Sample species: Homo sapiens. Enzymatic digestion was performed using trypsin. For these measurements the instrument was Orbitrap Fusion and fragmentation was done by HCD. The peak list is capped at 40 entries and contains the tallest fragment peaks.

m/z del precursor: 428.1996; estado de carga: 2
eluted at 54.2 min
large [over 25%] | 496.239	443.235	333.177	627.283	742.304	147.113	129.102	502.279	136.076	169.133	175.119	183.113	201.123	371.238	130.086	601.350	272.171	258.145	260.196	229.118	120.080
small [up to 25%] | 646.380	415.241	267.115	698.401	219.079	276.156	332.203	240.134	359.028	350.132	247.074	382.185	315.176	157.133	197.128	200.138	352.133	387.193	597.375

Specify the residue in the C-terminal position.
Lysine, written K.

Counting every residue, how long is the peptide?
It has 7 residues.

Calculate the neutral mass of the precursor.
It comes to 854.385 Da, via (m/z − 1.00728) × 2.

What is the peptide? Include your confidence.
{"LDMYGEK": 0.99}

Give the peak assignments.
mz,ion
147.113,y1
276.156,y2
333.177,y3
496.239,y4
627.283,y5
742.304,y6
229.118,b2
129.102,y1-H2O
130.086,y1-NH3
258.145,y2-H2O
201.123,a2
219.079,int(DM-CO)
247.074,int(DM)
350.132,int(YGE)
352.133,int(MYG)
136.076,imm(Y)